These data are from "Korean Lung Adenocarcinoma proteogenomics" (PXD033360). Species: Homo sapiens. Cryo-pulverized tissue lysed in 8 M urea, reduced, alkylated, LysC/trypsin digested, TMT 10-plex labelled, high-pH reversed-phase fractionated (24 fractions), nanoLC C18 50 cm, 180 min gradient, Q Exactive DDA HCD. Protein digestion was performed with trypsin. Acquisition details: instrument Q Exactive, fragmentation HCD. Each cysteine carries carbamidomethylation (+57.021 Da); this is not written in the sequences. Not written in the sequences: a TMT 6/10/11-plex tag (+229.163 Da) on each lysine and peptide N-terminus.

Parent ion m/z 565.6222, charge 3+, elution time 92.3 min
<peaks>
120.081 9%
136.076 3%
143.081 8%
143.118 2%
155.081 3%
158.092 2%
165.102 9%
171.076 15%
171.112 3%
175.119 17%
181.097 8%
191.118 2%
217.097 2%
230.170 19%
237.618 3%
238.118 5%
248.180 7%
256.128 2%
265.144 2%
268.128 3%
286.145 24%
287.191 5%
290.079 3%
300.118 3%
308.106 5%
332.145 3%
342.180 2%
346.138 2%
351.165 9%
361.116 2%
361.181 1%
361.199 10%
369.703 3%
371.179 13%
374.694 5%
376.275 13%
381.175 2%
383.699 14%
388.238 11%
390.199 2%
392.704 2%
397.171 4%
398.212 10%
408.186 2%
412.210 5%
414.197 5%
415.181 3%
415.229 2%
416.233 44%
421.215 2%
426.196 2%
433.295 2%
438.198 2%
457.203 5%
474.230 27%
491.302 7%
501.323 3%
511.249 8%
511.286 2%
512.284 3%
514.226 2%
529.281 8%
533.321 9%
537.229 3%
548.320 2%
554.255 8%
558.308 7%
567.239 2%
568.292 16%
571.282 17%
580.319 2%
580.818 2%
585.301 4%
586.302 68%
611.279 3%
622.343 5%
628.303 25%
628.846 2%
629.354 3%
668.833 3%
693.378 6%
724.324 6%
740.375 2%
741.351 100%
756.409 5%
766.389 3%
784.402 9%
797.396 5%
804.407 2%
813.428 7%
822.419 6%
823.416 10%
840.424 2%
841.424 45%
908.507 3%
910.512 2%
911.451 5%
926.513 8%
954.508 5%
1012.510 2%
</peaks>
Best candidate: GEP[Oxidation]GPTGLP[Oxidation]GPP[Oxidation]GER [90%]
Calculated mass: 1693.8474 Da | Mass error: -1.6 ppm | Explained intensity: 73% | Protein match: Collagen alpha-1(I) chain (COL1A1, P02452) | Taxon: Homo sapiens
Assignments: 175.119 is y1, 361.181 is y3, 181.097 is y3²⁺, 474.230 is y4, 237.618 is y4²⁺, 571.282 is y5, 286.145 is y5²⁺, 628.303 is y6, 741.351 is y7, 371.179 is y7²⁺, 911.451 is y9, 1012.510 is y10, 287.191 is b1, 416.233 is b2, 529.281 is b3, 586.302 is b4, 784.402 is b6, 841.424 is b7, 954.508 is b8, 158.092 is y1-NH3, 457.203 is y4-NH3, 554.255 is y5-NH3, 611.279 is y6-NH3, 724.324 is y7-NH3, 568.292 is b4-H2O, 766.389 is b6-H2O, 823.416 is b7-H2O, 388.238 is a2, 558.308 is a4, 756.409 is a6, 813.428 is a7, 926.513 is a8, 143.081 is int. P[Oxidation]G-CO, 143.118 is int. GL-CO, 155.081 is int. GP, 171.076 is int. P[Oxidation]G, 171.112 is int. GL, 238.118 is int. GPT-H2O, 256.128 is int. GPT, 268.128 is int. P[Oxidation]GP, 300.118 is int. EP[Oxidation]G, 381.175 is int. P[Oxidation]GPP[Oxidation], 397.171 is int. EP[Oxidation]GP, 426.196 is int. P[Oxidation]GPTG, 438.198 is int. P[Oxidation]GPP[Oxidation]G, 567.239 is int. P[Oxidation]GPP[Oxidation]GE, 230.170 is cleaved tag